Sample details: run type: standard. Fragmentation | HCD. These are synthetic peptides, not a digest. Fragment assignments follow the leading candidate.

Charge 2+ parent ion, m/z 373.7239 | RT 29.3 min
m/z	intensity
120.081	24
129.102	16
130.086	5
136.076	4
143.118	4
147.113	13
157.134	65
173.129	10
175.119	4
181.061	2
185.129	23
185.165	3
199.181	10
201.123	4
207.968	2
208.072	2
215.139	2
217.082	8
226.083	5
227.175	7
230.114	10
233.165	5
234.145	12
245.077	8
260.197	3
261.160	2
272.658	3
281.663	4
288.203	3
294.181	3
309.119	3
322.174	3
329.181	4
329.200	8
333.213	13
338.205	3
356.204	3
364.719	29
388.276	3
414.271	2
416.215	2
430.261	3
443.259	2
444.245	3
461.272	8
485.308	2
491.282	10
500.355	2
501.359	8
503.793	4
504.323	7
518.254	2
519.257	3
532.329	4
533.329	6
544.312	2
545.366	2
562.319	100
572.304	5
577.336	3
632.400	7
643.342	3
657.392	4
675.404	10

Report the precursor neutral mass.
745.433 Da, where the mass equals 2 times (m/z − 1.00728).

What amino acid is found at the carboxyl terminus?
K, that is, lysine.

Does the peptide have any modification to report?
No, none.

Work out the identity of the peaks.
129.102 y1-H2O+ | 130.086 y1-NH3+ | 147.113 y1+ | 157.134 a2+ | 185.129 b2+ | 215.139 int(LT) | 230.114 int(TQ) | 234.145 y2+ | 272.658 y5-H2O++ | 281.663 y5++ | 329.181 int(TQV) | 329.200 y6-H2O++ | 333.213 y3+ | 338.205 y6++ | 364.719 p-H2O++ | 416.215 int(TQVS) | 443.259 y4-H2O+ | 444.245 y4-NH3+ | 461.272 y4+ | 544.312 y5-H2O+ | 562.319 y5+ | 657.392 y6-H2O+ | 675.404 y6+

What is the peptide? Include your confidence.
ALTQVSK (99%)

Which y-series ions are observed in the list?
y1, y2, y3, y4, y5 and y6.